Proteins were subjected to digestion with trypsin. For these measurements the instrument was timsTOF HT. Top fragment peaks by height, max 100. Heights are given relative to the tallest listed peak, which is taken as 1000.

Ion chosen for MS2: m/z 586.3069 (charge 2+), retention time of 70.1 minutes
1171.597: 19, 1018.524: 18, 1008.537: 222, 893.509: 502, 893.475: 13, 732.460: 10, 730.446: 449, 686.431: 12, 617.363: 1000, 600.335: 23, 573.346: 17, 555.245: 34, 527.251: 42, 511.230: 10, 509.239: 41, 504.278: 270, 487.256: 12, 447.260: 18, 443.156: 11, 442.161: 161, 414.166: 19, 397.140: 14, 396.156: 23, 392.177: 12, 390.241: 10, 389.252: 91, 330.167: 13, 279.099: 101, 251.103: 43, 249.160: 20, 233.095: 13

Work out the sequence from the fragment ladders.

The neutral mass of the precursor (m/z 586.3069, 2+) is 1170.599 Da.

Reading the y ions from the C-terminus, with water plus a proton (19.018) as the start:
y(n) 389.252: +370.234 = residues left unassigned
y(n) 504.278: +115.026 = D
y(n) 617.363: +113.085 = L/I
y(n) 730.446: +113.083 = L/I
y(n) 893.509: +163.063 = Y
y(n) 1008.537: +115.028 = D
Taking the last y ion from MH+ leaves 163.07 = Y

b series, reading in from the N-terminus, initial value a proton (1.007):
b2 279.099: +278.092 = a gap that fits D + Y, or F + M, or M + M(+15.99) (order open)
b3 442.161: +163.062 = Y
b4 555.245: +113.084 = L/I

Reading, N- to C-terminus: YDYLLD[370.234] (unresolved stretches are given as masses). L = Leu or Ile.

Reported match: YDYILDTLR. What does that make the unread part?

The gap of 370.234 is TLR, calculated 370.233.
The peptide's calculated mass is 1170.592 Da.

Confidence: 99%
Identified fragments: 617.363 y5, 893.509 y7, 730.446 y6, 504.278 y4, 1008.537 y8, 442.161 b3, 279.099 b2, 389.252 y3, 251.103 a2, 527.251 a4, 555.245 b4, 600.335 y5-NH3, 1171.597 precursor, 414.166 a3, 447.260 y7(2+), 330.167 internal LDT, 487.256 y4-NH3, 390.241 internal YIL